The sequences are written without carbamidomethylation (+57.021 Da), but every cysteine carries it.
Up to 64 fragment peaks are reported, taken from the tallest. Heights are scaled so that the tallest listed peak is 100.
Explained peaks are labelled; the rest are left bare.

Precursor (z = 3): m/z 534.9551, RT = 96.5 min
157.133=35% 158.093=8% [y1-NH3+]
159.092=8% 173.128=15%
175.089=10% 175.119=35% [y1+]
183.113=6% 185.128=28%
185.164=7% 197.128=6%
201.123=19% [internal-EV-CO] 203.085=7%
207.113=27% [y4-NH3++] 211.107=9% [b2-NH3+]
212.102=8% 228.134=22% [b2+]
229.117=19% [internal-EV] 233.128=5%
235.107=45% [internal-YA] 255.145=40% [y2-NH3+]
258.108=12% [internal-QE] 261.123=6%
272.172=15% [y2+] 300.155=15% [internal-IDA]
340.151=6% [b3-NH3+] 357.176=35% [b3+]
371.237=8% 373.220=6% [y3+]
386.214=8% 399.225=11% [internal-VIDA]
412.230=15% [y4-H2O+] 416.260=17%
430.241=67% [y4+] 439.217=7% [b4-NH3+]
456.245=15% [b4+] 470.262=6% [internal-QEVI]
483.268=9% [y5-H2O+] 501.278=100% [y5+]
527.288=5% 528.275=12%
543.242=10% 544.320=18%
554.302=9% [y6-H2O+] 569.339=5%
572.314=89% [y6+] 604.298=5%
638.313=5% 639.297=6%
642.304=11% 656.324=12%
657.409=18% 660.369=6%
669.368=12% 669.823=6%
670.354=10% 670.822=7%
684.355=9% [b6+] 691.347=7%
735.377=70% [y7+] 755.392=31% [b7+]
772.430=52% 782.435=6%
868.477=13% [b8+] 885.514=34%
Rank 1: VQEVIDAIYAAGTPR - near certain
PTMs: none
Elemental formula: C71H115N19O23
Monoisotopic mass: 1601.8413 Da
Backbone bonds with an ion: 12 of 14
Taxon: Ruegeria pomeroyi
Order not fixed by the main ion series: V1-Q2, I5-D6
Apparently also in the isolation window: ALIDLQGALR (2+), giving b2+ (185.128); y4+ (416.260); y5+ (544.320); y7+ (772.430); b8+ (782.435); y8+ (885.514)

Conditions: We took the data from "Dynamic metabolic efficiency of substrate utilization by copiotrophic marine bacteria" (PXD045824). The study covers Alteromonas macleodii and Ruegeria pomeroyi DSS-3. Sample conditions: strain: DSS-3; material: cells; medium: glucose + acetate. Digestion was done with trypsin. Spectrometer: Orbitrap Fusion.